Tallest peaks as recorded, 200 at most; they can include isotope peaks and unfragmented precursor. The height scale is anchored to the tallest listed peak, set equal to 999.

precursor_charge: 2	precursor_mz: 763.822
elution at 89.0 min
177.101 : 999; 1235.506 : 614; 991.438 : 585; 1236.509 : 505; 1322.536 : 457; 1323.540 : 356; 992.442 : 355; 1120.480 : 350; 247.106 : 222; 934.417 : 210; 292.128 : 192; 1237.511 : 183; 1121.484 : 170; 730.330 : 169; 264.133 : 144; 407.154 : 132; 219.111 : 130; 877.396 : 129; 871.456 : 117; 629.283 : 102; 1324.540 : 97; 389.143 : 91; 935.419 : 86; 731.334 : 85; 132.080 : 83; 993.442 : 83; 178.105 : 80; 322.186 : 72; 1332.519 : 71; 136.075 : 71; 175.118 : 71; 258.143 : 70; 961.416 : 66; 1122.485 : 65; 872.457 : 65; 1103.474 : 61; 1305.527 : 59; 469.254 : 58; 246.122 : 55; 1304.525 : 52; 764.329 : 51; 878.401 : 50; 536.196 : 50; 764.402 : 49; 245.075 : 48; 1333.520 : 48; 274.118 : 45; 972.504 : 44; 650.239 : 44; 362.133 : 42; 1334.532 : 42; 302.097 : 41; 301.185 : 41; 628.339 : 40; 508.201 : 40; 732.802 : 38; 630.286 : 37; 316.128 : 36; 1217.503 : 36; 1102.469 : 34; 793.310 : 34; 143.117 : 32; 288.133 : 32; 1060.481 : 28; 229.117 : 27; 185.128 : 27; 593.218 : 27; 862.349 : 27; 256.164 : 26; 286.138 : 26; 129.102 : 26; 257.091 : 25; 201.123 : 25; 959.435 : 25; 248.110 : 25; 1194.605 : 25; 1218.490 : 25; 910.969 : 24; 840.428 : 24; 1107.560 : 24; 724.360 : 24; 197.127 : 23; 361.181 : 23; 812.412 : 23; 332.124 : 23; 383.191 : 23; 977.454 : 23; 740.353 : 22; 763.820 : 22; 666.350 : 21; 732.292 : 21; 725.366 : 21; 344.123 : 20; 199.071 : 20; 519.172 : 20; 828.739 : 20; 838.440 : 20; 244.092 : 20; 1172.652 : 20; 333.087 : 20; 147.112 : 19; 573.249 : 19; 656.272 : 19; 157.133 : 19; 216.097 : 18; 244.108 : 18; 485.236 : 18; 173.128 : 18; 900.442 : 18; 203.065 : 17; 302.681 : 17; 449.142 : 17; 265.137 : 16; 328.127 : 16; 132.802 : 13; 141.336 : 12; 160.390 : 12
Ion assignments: 175.118 is y1; 177.101 is a1; 178.105 is a1 13C; 203.065 is SD internal; 244.092 is EGG internal; 245.075 is DE internal; 264.133 is a2; 265.137 is a2 13C; 274.118 is b2-H2O; 292.128 is b2; 302.097 is DEG internal; 322.186 is y2; 389.143 is b3-H2O; 407.154 is b3; 469.254 is y3; 508.201 is a4; 536.196 is b4; 593.218 is b5; 629.283 is y4; 630.286 is y4 13C; 650.239 is b6; 730.330 is y5; 731.334 is y5 13C; 763.820 is p^2; 877.396 is y6; 878.401 is y6 13C; 934.417 is y7; 935.419 is y7 13C; 991.438 is y8; 992.442 is y8 13C; 993.442 is y8 13C2; 1102.469 is y9-H2O; 1120.480 is y9; 1121.484 is y9 13C; 1122.485 is y9 13C2; 1217.503 is y10-H2O; 1218.490 is y10-NH3; 1235.506 is y10; 1236.509 is y10 13C; 1237.511 is y10 13C2; 1304.525 is y11-H2O; 1305.527 is y11-H2O 13C; 1322.536 is y11; 1323.540 is y11 13C; 1324.540 is y11 13C2
Matches:
* [Carbamidomethyl]-FSDEGGFTC[Carbamidomethyl]FFR	favoured, 70%
* none of these	outside chance, 30%
Precursor neutral mass: 1525.629 Da

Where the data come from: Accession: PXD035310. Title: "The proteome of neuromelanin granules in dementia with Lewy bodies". The biological material was derived from Homo sapiens. Protease: trypsin. The fragmentation method was HCD, and the measurements were made on Orbitrap Fusion Lumos.